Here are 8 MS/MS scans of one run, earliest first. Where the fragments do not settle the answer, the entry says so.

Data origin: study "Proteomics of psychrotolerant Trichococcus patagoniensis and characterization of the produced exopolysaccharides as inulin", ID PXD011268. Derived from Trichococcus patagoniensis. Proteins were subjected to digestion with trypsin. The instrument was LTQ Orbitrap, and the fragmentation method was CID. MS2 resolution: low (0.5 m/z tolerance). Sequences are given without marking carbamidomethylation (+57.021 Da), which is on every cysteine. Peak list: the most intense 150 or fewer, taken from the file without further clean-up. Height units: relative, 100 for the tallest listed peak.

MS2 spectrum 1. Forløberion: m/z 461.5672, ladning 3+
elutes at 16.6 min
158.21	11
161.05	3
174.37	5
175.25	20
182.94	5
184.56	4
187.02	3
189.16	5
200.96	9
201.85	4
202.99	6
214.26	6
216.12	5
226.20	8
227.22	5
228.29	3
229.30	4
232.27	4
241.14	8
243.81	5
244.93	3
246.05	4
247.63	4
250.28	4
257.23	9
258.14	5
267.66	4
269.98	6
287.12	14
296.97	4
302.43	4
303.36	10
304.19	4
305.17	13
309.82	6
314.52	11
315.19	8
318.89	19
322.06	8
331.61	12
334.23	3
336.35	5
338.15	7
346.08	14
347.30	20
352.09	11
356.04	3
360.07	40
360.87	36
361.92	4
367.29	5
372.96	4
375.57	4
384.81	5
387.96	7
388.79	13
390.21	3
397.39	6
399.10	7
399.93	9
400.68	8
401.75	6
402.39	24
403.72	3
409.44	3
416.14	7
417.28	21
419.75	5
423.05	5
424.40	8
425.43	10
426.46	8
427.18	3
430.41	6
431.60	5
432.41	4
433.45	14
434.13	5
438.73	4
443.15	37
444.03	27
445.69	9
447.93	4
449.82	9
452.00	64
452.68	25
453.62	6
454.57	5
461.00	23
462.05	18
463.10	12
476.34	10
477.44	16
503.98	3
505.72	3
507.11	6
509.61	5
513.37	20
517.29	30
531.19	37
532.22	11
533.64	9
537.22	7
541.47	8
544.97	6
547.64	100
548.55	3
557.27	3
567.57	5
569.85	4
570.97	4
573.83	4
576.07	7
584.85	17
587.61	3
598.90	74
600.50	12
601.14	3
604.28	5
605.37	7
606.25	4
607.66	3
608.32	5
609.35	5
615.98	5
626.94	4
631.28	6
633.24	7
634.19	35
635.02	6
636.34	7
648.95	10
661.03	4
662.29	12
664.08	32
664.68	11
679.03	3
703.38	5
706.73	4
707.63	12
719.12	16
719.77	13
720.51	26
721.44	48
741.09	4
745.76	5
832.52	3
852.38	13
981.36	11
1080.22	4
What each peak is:
- 175.25: y1
- 402.39: y3
- 531.19: y4
- 662.29: y5
- 360.07: y6++
- 517.29: b5
- 721.44: b7
- 852.38: b8
- 981.36: b9
- 513.37: y4-H2O
- 226.20: b2-H2O
- 443.15: b4-NH3
- 303.36: y2 or a3
- 532.22: y4 iso1
Peptide: SRSEGFGMEVKR (very strong)

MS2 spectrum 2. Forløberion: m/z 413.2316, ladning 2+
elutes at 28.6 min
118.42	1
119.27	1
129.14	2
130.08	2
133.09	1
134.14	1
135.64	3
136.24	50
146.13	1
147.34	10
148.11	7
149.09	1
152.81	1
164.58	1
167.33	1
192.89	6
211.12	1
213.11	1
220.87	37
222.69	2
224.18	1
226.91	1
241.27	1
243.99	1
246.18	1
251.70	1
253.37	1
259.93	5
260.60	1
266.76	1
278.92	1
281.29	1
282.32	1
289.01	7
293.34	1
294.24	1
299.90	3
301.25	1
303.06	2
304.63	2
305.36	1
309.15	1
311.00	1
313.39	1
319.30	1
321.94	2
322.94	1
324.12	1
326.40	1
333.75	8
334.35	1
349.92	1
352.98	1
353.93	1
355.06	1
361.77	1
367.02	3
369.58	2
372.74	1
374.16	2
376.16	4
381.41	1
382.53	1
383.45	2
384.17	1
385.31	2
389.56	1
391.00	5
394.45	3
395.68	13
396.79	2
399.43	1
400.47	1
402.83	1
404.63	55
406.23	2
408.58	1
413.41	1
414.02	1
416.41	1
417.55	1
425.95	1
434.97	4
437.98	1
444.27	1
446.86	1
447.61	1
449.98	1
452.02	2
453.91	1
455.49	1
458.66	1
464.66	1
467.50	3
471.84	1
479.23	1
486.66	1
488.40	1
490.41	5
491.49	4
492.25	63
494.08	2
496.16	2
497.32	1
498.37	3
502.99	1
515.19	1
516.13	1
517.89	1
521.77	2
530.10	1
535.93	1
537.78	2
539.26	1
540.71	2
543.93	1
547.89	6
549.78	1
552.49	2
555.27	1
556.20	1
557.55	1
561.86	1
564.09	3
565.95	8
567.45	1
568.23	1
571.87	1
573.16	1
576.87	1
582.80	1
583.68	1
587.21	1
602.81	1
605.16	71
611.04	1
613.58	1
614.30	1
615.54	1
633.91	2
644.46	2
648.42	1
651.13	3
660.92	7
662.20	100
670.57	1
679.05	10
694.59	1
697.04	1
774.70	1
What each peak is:
- 259.93: y2
- 391.00: y3
- 492.25: y4
- 605.16: y5
- 662.20: y6
- 220.87: b2
- 333.75: b3
- 434.97: b4
- 565.95: b5
- 679.05: b6
- 192.89: a2
- 651.13: a6
Peptide: YGITMLK (very strong)

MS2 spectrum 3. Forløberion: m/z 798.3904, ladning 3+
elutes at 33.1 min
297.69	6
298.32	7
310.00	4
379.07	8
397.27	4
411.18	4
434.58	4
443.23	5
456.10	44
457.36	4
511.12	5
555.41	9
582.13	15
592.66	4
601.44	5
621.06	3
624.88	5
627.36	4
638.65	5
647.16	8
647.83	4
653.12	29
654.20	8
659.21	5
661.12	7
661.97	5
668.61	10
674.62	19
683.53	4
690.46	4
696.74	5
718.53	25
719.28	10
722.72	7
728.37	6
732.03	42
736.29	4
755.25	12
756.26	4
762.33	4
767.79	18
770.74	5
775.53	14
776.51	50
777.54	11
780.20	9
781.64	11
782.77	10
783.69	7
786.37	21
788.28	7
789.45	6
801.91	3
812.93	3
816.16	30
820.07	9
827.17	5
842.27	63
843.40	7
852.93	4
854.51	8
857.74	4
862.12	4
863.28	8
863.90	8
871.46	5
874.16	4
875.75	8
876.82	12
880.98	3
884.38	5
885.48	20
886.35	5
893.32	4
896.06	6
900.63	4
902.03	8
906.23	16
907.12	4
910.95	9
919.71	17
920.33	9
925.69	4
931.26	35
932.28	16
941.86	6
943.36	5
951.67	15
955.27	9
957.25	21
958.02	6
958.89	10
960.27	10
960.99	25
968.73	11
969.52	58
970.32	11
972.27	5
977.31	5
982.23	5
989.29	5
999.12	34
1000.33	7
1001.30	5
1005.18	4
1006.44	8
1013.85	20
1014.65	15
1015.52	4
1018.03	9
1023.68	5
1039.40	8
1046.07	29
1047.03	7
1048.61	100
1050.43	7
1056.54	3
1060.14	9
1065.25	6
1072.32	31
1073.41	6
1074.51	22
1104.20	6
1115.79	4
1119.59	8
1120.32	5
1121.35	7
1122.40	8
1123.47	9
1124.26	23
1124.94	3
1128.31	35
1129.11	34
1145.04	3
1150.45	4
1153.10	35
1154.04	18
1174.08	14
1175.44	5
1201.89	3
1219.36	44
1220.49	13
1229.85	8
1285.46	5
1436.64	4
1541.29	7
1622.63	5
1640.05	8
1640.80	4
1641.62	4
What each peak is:
- 456.10: y4
- 755.25: y7
- 842.27: y8
- 957.25: y9
- 1072.32: y10
- 1219.36: y11
- 674.62: y12++
- 732.03: y13++
- 906.23: y16++
- 941.86: y17++
- 999.12: y18++
- 1048.61: y19++
- 1128.31: y20++
- 511.12: b4
- 582.13: b5
- 653.12: b6
- 816.16: b7
- 931.26: b8
- 1046.07: b9
- 1174.08: b10
- 718.53: b12++
- 776.51: b13++
- 820.07: b14++
- 863.28: b15++
- 919.71: b16++
- 969.52: b17++
- 1074.51: b19++
- 1124.26: b20++
- 780.20: y14-H2O++
- 960.27: b17-H2O++
- 654.20: b6 iso1
- 756.26: y7 iso1
- 843.40: y8 iso1
- 932.28: b8 iso1
- 1047.03: b9 iso1
- 1073.41: y10 iso1
- 1220.49: y11 iso1
Peptide: HCVNAAYDDKFDDSSIVPLVK (very strong)

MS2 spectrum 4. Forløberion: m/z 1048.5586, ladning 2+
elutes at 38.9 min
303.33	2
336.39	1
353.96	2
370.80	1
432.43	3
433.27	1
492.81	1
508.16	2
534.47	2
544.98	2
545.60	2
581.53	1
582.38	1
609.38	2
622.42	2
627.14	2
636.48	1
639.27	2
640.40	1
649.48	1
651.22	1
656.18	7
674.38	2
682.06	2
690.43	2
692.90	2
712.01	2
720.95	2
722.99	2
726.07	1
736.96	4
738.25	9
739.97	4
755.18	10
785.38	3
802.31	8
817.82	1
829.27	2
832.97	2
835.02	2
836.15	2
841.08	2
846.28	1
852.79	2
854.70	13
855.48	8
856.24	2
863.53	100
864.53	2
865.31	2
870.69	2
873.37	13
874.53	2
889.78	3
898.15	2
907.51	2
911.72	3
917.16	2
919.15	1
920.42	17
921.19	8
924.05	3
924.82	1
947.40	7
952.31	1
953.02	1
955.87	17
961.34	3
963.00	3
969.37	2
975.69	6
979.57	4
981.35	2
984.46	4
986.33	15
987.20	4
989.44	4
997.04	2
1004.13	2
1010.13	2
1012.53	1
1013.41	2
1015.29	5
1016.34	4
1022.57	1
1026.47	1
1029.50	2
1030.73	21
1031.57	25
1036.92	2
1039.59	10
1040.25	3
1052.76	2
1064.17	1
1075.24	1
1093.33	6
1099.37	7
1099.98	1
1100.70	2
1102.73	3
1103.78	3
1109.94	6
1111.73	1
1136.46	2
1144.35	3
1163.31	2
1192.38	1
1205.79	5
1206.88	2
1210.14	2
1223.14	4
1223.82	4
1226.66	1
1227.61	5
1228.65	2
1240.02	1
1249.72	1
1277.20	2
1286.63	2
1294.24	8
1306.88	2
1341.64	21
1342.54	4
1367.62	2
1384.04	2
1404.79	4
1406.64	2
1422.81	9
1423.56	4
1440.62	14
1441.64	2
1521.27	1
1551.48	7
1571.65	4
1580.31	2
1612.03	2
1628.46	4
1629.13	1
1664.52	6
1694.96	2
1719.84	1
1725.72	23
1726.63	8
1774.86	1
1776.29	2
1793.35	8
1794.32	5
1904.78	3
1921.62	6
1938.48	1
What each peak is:
- 674.38: y5
- 802.31: y6
- 873.37: y7
- 986.33: y8
- 1099.37: y9
- 1227.61: y10
- 1341.64: y11
- 1440.62: y12
- 720.95: y12++
- 1571.65: y13
- 1725.72: y15
- 863.53: y15++
- 920.42: y16++
- 955.87: y17++
- 755.18: b8
- 1294.24: b13
- 1551.48: b15
- 1664.52: b16
- 1921.62: b18
- 785.38: y6-NH3
- 1423.56: y12-NH3
- 639.27: b7-NH3
- 738.25: b8-NH3
- 1093.33: b11-NH3
- 1904.78: b18-NH3
- 854.70: y15-H2O++ or y15-NH3++
- 1422.81: b14 or y12-H2O
- 1039.59: precursor-H2O++
- 640.40: b7-NH3 iso1
- 874.53: y7 iso1
- 987.20: y8 iso1
- 1228.65: y10 iso1
- 1342.54: y11 iso1
- 1441.64: y12 iso1
- 1726.63: y15 iso1
Peptide: GQANPGMVNQLLAQELEKR (very strong)

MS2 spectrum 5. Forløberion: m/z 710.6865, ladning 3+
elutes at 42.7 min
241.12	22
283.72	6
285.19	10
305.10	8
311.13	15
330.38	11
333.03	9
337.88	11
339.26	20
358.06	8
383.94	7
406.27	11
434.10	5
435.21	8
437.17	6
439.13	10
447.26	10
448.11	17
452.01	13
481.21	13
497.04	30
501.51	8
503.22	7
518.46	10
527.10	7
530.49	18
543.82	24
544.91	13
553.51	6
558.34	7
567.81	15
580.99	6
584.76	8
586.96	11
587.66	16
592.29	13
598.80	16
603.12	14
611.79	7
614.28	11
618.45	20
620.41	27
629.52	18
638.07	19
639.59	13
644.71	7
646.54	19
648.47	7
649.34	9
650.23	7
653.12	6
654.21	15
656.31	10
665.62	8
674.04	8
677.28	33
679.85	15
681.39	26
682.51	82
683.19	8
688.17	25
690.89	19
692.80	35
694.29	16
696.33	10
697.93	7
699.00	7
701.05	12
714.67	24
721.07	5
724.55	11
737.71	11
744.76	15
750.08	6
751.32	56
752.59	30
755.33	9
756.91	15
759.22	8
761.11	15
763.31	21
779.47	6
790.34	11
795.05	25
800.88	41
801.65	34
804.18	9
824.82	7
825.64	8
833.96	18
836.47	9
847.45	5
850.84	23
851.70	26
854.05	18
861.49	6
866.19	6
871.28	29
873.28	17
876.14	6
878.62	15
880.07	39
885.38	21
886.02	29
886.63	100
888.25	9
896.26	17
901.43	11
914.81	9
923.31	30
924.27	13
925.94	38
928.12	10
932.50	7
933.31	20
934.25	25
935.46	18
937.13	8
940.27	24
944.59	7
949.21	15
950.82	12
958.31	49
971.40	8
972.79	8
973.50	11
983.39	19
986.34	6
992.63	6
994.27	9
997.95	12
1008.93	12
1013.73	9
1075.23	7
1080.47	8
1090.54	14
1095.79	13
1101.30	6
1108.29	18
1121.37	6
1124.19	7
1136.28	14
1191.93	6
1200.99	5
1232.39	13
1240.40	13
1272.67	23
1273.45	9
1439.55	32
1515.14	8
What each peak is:
- 358.06: y3
- 603.12: y11++
- 435.21: b4
- 1439.55: b13
- 851.70: b15++
- 886.63: b16++
- 992.63: b18++
Peptide: ASLYENFTDVDAIYVANPK (weak)

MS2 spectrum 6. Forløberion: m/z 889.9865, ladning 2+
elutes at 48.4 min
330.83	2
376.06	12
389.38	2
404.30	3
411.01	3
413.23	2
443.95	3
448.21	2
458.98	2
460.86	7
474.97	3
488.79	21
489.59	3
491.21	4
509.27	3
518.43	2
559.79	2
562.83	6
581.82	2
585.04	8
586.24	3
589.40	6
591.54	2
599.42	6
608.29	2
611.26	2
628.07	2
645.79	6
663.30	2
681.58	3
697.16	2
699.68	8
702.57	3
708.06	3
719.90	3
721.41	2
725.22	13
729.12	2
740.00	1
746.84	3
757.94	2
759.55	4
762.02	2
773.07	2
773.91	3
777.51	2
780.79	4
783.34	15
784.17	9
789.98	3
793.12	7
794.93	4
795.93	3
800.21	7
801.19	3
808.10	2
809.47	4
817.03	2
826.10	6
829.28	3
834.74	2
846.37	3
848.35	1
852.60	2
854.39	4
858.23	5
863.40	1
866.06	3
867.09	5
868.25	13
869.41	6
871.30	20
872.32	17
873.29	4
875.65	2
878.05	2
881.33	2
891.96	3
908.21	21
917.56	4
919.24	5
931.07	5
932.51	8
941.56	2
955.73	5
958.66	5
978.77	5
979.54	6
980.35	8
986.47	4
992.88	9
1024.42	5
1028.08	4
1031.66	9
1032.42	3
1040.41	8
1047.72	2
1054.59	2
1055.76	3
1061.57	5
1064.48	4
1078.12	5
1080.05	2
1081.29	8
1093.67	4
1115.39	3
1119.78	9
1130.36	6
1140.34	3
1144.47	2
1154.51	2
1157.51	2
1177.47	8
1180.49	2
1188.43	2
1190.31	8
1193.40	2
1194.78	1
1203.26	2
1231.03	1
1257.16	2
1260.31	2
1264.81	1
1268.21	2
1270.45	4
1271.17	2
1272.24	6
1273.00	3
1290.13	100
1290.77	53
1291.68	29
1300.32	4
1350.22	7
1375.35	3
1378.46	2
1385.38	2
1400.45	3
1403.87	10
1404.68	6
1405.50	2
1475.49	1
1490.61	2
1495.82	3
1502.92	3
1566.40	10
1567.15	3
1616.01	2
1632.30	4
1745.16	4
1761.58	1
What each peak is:
- 793.12: y7
- 908.21: y8
- 1290.77: y12
- 1403.87: y13
- 1566.40: y14
- 376.06: b3
- 800.21: b7
- 871.30: b8
- 986.47: b9
- 801.19: b7 iso1
- 1291.68: y12 iso1
Peptide: LVYLPLTADGFVDVEK (very strong)

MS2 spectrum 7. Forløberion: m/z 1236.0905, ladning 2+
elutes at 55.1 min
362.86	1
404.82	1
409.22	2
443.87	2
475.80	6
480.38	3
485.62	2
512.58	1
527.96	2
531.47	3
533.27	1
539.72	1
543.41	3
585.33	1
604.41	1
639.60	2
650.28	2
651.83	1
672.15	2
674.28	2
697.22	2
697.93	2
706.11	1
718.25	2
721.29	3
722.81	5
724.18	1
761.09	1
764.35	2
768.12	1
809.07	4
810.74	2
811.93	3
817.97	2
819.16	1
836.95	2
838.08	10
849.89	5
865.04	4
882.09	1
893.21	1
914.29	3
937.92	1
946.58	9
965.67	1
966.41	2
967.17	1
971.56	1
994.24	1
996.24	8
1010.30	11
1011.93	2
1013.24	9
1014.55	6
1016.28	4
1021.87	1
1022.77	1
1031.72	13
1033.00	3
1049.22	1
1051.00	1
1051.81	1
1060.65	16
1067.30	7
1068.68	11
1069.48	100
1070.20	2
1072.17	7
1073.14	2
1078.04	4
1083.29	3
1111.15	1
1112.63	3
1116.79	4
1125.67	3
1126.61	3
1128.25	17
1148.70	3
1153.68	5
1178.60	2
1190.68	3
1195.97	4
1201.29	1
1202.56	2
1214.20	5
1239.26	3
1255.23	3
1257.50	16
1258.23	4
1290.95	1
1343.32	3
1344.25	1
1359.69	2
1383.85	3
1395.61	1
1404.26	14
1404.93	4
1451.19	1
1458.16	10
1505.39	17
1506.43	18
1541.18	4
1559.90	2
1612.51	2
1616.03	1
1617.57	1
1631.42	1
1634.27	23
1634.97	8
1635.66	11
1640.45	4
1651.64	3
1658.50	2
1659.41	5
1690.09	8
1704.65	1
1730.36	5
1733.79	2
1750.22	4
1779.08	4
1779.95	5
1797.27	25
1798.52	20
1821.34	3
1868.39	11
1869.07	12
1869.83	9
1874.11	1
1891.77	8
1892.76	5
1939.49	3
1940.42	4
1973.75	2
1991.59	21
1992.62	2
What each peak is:
- 650.28: y6
- 721.29: y7
- 1013.24: y9
- 1128.25: y10
- 1257.50: y11
- 1404.26: y12
- 1505.39: y13
- 1634.27: y14
- 1868.39: y16
- 1939.49: y17
- 1069.48: y19++
- 836.95: b8
- 1067.30: b10
- 1214.20: b11
- 1343.32: b12
- 1458.16: b13
- 1821.34: b16
- 1991.59: b18
- 996.24: y9-NH3
- 1239.26: y11-H2O
- 1344.25: b12 iso1
- 1506.43: y13 iso1
- 1940.42: y17 iso1
- 1992.62: b18 iso1
Peptide: YGIPTAAYETFEDYEAAVAYVK (very strong)

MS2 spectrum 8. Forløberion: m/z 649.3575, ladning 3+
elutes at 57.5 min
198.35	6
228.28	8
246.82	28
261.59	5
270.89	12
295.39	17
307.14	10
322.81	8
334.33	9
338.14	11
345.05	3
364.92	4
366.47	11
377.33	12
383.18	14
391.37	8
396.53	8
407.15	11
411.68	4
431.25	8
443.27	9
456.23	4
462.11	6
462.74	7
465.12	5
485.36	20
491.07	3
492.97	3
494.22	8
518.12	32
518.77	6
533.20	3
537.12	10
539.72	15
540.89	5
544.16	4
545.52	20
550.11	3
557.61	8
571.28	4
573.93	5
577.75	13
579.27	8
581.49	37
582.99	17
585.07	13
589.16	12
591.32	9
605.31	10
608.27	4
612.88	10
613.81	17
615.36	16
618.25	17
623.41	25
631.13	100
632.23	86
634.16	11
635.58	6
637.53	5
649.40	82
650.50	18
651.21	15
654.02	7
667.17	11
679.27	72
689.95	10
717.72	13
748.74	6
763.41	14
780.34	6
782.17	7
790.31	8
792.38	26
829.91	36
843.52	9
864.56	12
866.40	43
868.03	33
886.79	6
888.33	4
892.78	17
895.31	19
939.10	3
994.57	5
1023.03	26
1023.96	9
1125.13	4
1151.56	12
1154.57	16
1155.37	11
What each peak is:
- 494.22: y4
- 608.27: y5
- 679.27: y6
- 792.38: y7
- 994.57: y9
- 582.99: y11++
- 618.25: y12++
- 866.40: y18++
- 1154.57: b13
- 577.75: b13++
- 1155.37: b13 iso1
Peptide: TLGVIGLGAIGAMLANDGFR (very strong)